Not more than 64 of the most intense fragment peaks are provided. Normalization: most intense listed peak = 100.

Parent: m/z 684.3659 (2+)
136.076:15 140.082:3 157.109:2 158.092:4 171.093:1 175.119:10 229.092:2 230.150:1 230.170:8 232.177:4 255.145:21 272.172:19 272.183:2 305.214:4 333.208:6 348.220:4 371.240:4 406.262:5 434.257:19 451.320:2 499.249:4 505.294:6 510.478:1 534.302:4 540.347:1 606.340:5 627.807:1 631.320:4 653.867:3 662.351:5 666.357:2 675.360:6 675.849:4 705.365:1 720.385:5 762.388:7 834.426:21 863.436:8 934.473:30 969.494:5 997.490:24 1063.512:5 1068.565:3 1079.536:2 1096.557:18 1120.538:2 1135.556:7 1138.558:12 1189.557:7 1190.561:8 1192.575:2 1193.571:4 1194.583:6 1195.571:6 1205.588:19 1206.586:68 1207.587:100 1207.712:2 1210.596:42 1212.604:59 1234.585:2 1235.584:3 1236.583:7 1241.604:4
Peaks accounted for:
175.119,y1 +R
272.172,y2 +P
371.240,y3 +V
534.302,y4 +Y
705.365,y6 +GN
762.388,y7 +G
863.436,y8 +T
934.473,y9 +A
434.257,b1 +(tmtpro)-E
505.294,b2 +A
606.340,b3 +T
720.385,b5 +GG
834.426,b6 +N
997.490,b7 +Y
1096.557,b8 +V
157.109,y1-H2O
158.092,y1-NH3
255.145,y2-NH3
631.320,y5-NH3
1079.536,b8-NH3
406.262,a1
969.494,a7
1068.565,a8
675.360,p-H2O(2+)
675.849,p-NH3(2+)
229.092,internal GGN
136.076,Y immonium
305.214,intact tag
Plausible peptides: {"(tmtpro)-EATGGNYVPR": "99%"}
Monoisotopic mass: 1366.7166 Da
Error: +0.5 ppm
Bonds covered: 9 of 9
Organism: Mus musculus
Specificity: one end was not made by the enzyme
Stretches of unproven order: none

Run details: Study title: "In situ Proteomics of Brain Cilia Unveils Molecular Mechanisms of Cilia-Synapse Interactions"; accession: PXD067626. The sample analysed here came from Mus musculus. Digest: trypsin. Fragmentation mode: HCD.